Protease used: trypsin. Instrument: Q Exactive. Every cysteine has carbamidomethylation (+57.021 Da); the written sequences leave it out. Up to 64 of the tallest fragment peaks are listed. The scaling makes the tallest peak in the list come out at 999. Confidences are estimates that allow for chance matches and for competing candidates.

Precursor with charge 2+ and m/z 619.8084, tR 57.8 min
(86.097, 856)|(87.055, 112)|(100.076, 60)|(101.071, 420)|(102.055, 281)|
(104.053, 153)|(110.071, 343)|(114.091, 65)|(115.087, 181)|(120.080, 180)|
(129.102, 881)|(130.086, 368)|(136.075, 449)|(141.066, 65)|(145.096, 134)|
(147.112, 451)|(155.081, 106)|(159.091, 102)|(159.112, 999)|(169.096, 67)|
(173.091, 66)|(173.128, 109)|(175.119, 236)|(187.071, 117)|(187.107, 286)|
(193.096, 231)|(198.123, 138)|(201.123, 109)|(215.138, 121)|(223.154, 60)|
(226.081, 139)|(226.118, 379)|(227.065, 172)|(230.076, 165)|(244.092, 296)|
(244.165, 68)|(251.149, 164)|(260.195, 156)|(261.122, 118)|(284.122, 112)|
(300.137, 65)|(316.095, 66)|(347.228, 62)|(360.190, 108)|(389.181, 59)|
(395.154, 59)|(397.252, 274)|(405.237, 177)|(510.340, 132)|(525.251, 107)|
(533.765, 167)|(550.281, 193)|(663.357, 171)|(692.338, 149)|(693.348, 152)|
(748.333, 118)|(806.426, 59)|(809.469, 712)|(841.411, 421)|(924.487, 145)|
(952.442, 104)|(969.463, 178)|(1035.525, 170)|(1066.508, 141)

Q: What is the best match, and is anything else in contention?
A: ATPQYMEASLK
ID confidence: very high, 99%

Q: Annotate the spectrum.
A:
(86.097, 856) [imm L/I]|(87.055, 112) [?]|(100.076, 60) [?]|(101.071, 420) [imm Q]|(102.055, 281) [imm E]|
(104.053, 153) [imm M]|(110.071, 343) [?]|(114.091, 65) [?]|(115.087, 181) [?]|(120.080, 180) [?]|
(129.102, 881) [y1-H2O+]|(130.086, 368) [y1-NH3+]|(136.075, 449) [imm Y]|(141.066, 65) [?]|(145.096, 134) [a2+]|
(147.112, 451) [y1+]|(155.081, 106) [b2-H2O+]|(159.091, 102) [?]|(159.112, 999) [?]|(169.096, 67) [?]|
(173.091, 66) [b2+]|(173.128, 109) [?]|(175.119, 236) [?]|(187.071, 117) [?]|(187.107, 286) [?]|
(193.096, 231) [?]|(198.123, 138) [?]|(201.123, 109) [?]|(215.138, 121) [?]|(223.154, 60) [?]|
(226.081, 139) [?]|(226.118, 379) [?]|(227.065, 172) [?]|(230.076, 165) [?]|(244.092, 296) [?]|
(244.165, 68) [?]|(251.149, 164) [?]|(260.195, 156) [y2+]|(261.122, 118) [?]|(284.122, 112) [?]|
(300.137, 65) [?]|(316.095, 66) [?]|(347.228, 62) [y3+]|(360.190, 108) [?]|(389.181, 59) [internal-PQY]|
(395.154, 59) [?]|(397.252, 274) [?]|(405.237, 177) [?]|(510.340, 132) [?]|(525.251, 107) [y9-NH3++]|
(533.765, 167) [y9++]|(550.281, 193) [?]|(663.357, 171) [?]|(692.338, 149) [?]|(693.348, 152) [?]|
(748.333, 118) [?]|(806.426, 59) [?]|(809.469, 712) [?]|(841.411, 421) [y7+]|(924.487, 145) [?]|
(952.442, 104) [y8-NH3+]|(969.463, 178) [y8+]|(1035.525, 170) [?]|(1066.508, 141) [y9+]
Probable co-eluting peptide: SVQDPAMLHLK, charge 2, m/z 619.83; its peaks: b2+ 187.107, y3+ 397.252, y4+ 510.340, y7+ 809.469, y8+ 924.487